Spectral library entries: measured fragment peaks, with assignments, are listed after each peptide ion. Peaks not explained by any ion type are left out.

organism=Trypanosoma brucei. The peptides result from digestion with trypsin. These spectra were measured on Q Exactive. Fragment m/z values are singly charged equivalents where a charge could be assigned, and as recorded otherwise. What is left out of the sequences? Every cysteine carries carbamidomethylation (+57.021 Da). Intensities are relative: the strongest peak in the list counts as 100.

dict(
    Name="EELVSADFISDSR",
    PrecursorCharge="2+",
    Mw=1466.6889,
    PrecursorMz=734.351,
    x=[102.055,120.081,158.092,159.077,159.113,169.098,173.128,175.120,187.108,201.124,215.139,231.098,241.082,243.135,259.093,262.152,354.167,372.178,453.233,464.210,577.295,724.365,839.392,910.426,997.459,1096.530],
    i=[12,35,7,4,4,8,5,22,6,9,5,14,12,5,49,31,20,25,6,7,8,27,25,22,100,21],
    ion=["a1","imm. F","y1-NH3","internal SA","internal VS-CO","internal VS-H2O","internal IS-CO","y1","internal VS","internal IS","internal EL-CO","a2","b2-H2O","internal EL","b2","y2","b3-H2O","b3","b4-H2O","y4","y5","y6","y7","y8","y9","y10"]
)
Confidence: almost certain

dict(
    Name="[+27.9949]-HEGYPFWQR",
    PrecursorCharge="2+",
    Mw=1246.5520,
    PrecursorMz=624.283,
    x=[101.072,102.055,110.072,120.081,136.076,138.066,158.093,159.092,166.061,175.119,187.071,217.134,245.129,267.110,277.094,286.152,295.104,303.178,315.144,324.130,334.114,352.125,367.193,431.209,472.231,487.194,489.257,497.179,515.189,559.264,636.326,716.353,733.379,879.413,896.441,953.464,1064.493,1082.506],
    i=[1,2,48,5,10,6,2,6,48,15,1,2,5,19,7,3,24,4,1,3,8,45,2,2,4,25,6,4,8,1,5,9,100,1,11,56,1,22],
    ion=["imm. Q","imm. E","imm. H","imm. F","imm. Y","a1","y1-NH3","imm. W","b1","y1","internal EG","internal PF-CO","internal PF","a2","b2-H2O","y2-NH3","b2","y2","internal WQ","a3","b3-H2O","b3","y5 2+","internal PFW","y3-NH3","a4","y3","b4-H2O","b4","internal PFWQ","y4","y5-NH3","y5","y6-NH3","y6","y7","y8-H2O","y8"]
)
Confidence: highly likely